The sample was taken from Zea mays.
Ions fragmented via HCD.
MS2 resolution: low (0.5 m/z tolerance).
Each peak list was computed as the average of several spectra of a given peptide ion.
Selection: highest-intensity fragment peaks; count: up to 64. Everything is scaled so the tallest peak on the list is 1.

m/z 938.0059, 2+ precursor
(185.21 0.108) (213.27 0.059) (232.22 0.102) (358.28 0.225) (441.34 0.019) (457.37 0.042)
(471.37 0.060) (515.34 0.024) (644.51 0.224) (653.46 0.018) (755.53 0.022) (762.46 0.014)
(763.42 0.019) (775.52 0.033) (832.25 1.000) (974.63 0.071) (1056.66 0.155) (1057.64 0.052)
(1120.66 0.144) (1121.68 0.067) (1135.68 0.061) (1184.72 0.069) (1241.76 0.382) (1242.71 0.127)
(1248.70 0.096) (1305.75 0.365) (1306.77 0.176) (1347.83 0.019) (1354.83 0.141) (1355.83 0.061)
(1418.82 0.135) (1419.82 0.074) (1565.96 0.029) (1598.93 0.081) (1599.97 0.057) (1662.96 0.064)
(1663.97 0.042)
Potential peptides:
#1 IVPFLGQM(ox)ISEGIELGR | 0.99
Bond coverage: 8 of 16
Assigned peaks: 185.21: a(2)+ | 213.27: b(2)+ | 232.22: y(2)+ | 644.51: y(6)+ | 832.25: y(15)++ | 1120.66: y(10)+ | 1121.68: y(10)+ iso1 | 1248.70: y(11)+ | 1305.75: y(12)+ | 1306.77: y(12)+ iso1 | 1418.82: y(13)+ | 1419.82: y(13)+ iso1 | 1565.96: y(14)+ | 1662.96: y(15)+ | 1663.97: y(15)+ iso1